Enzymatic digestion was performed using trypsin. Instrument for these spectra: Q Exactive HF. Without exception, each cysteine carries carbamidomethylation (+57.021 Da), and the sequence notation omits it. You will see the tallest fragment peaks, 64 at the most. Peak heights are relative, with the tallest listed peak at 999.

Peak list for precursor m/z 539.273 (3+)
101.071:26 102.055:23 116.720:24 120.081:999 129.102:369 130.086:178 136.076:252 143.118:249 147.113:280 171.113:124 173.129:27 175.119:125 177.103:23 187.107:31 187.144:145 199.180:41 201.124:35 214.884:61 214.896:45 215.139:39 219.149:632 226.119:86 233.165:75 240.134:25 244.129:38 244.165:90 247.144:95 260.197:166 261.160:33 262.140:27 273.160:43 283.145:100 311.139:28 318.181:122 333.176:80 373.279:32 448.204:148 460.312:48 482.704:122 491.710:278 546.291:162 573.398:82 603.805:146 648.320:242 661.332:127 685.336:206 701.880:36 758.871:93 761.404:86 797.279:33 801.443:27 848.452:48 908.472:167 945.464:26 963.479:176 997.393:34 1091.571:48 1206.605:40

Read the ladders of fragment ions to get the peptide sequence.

With m/z 539.273 and charge 3+, the precursor has a neutral mass of 1614.797 Da.

y series, C-terminal residue first, counted from water plus a proton (19.018):
y1 147.113: +128.095 = K
y2 260.197: +113.084 = L/I
y3 373.279: +113.082 = L/I
y4 460.312: +87.033 = S
y5 573.398: +113.086 = L/I
y7 848.452: +275.054 = possibly C(+57.02) + D (order not shown)
y8 963.479: +115.027 = D
y9 1091.571: +128.092 = K
y10 1206.605: +115.034 = D
Intact peptide (MH+) less the final y ion: 409.20 = an open gap

Reading, N- to C-terminus: [gap 409.20]DKD[gap 275.054]LSLLK (unresolved stretches are given as masses). L is written for L/I.

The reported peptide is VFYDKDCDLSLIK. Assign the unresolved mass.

409.20: VFY, 409.200 by calculation
275.054: C[+57.0215]D, 275.058 by calculation
Total: 1614.796 Da calculated, 1614.797 Da from the precursor.

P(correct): 99%
Peak identities:
120.081 imm F
129.102 y1-H2O
130.086 y1-NH3
136.076 imm Y
147.113 y1
173.129 internal LS-CO
187.144 y3²⁺
201.124 internal LS
219.149 a2
244.129 internal DK
247.144 b2
260.197 y2
283.145 internal FY-CO
311.139 internal FY
373.279 y3
460.312 y4
546.291 y9²⁺
573.398 y5
603.805 y10²⁺
685.336 y11²⁺
758.871 y12²⁺
848.452 y7
945.464 y8-H2O
963.479 y8
1091.571 y9
1206.605 y10